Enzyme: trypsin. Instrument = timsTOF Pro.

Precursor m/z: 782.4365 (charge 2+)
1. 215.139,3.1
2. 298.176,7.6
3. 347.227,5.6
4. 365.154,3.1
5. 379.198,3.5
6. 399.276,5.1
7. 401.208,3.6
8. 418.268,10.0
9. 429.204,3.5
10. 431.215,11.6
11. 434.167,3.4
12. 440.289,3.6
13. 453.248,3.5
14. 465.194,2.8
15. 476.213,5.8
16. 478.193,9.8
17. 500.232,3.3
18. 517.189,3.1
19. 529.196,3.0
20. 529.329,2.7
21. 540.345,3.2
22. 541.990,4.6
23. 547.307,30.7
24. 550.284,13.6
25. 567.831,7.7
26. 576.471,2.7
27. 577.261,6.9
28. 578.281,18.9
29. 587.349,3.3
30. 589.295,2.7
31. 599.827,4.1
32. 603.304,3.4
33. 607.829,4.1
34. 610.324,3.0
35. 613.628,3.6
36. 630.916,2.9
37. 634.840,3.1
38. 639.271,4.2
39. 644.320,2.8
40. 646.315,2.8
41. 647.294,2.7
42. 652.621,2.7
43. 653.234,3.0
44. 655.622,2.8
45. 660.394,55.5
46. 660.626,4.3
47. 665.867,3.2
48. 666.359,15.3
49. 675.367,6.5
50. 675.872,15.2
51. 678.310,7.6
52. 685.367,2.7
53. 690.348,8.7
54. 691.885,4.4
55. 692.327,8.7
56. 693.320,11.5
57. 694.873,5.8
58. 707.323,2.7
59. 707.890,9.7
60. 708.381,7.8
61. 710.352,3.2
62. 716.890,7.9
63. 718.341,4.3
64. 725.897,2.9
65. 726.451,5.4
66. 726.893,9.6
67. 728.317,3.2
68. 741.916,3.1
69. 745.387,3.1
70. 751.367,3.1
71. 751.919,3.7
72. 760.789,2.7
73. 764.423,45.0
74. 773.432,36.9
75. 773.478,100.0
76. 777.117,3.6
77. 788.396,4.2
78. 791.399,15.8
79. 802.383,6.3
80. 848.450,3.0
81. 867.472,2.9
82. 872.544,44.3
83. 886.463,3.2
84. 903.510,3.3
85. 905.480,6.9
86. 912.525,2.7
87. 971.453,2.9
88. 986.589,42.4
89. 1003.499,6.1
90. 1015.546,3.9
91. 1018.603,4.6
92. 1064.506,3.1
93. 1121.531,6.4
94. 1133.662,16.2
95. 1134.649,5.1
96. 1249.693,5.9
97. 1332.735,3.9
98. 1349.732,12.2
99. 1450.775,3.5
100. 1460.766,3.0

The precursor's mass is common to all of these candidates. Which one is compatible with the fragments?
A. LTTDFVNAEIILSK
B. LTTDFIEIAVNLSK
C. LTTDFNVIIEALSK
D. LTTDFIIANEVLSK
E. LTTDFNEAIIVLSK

Final answer: C, LTTDFNVIIEALSK. b and y ions that find a matching peak: 12 for A, 10 for B, 17 for C, 10 for D and 12 for E.

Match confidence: 0.99
Marked peaks:
| m/z | ion |
|---|---|
| 347.227 | y3 |
| 418.268 | y4 |
| 547.307 | y5 |
| 660.394 | y6 |
| 773.478 | y7 |
| 872.544 | y8 |
| 986.589 | y9 |
| 1133.662 | y10 |
| 1349.732 | y12 |
| 675.367 | y12++ |
| 1450.775 | y13 |
| 725.897 | y13++ |
| 215.139 | b2 |
| 431.215 | b4 |
| 578.281 | b5 |
| 692.327 | b6 |
| 791.399 | b7 |
| 666.359 | y12-H2O++ |
| 716.890 | y13-H2O++ |
| 298.176 | b3-H2O |
| 886.463 | b8-H2O |
| 550.284 | a5 |
| 773.432 | prec-H2O++ |
| 440.289 | internal-NVII |
| 476.213 | internal-DFNV |
| 478.193 | internal-TDFN |